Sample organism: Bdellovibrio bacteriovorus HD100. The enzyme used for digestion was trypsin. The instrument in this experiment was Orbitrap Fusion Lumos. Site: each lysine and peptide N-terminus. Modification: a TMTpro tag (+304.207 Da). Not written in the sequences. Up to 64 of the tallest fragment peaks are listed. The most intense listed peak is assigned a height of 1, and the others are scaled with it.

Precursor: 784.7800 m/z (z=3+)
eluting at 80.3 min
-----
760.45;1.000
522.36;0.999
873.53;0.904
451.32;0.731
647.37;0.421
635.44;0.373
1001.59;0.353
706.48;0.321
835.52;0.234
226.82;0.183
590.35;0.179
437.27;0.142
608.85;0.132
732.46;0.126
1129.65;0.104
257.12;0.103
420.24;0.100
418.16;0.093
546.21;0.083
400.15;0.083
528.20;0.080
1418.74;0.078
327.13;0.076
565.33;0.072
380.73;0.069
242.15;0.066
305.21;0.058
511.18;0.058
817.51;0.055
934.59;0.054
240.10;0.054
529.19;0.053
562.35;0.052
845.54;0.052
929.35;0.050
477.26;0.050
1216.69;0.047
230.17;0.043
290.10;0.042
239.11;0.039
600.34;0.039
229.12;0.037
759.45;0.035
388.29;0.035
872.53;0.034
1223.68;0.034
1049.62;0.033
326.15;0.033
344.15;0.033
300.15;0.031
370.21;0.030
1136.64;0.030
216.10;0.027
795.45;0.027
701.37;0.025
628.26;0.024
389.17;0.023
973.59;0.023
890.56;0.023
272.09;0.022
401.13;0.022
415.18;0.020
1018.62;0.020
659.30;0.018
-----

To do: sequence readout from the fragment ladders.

Charge 3+ and m/z 784.7800 put the neutral mass of the precursor at 2351.318 Da.

y-ion ladder, read starting at the C-terminus, from H2O plus a proton (19.018):
y1 451.32: +432.30 = K(+304.21)
y2 522.36: +71.04 = A
y3 635.44: +113.08 = L/I
y4 706.48: +71.04 = A
y5 835.52: +129.04 = E
y6 934.59: +99.07 = V
y7 1049.62: +115.03 = D
y8 1136.64: +87.02 = S
y9 1223.68: +87.04 = S
Last y -> MH+ (whole peptide): 1128.65 = a gap, not read here

b series, read from the N-terminus, beginning at a proton (1.007):
b1 420.24: +419.23 = D with the terminal +304.21
b2 477.26: +57.02 = G
b3 590.35: +113.09 = L/I
b4 647.37: +57.02 = G
b5 760.45: +113.08 = L/I
b6 873.53: +113.08 = L/I
b7 1001.59: +128.06 = Q
b8 1129.65: +128.06 = Q
b9 1216.69: +87.04 = S
b11 1418.74: +202.05 = possibly D + S

The assignment is DGLGLIQQSSDVEALAK, and calculation gives its mass as 2351.319 Da. Caveat: nothing in these steps tells L from I.

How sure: 99%
What each peak is:
216.10 internal-QS
229.12 internal-VE
242.15 internal-IQ
257.12 internal-QQ
272.09 internal-SSD-H2O
290.10 internal-SSD
300.15 internal-VEA
305.21 whole tag
326.15 internal-QQS-H2O
344.15 internal-QQS
370.21 internal-IQQ
389.17 internal-SSDV
415.18 internal-DVEA
418.16 internal-QSSD
420.24 b_1
451.32 y_1
477.26 b_2
522.36 y_2
562.35 a_3
590.35 b_3
635.44 y_3
647.37 b_4
706.48 y_4
732.46 a_5
760.45 b_5
817.51 y_5-H2O
835.52 y_5
845.54 a_6
873.53 b_6
934.59 y_6
973.59 a_7
1001.59 b_7
1049.62 y_7
1129.65 b_8
1136.64 y_8
1216.69 b_9
1223.68 y_9
1418.74 b_11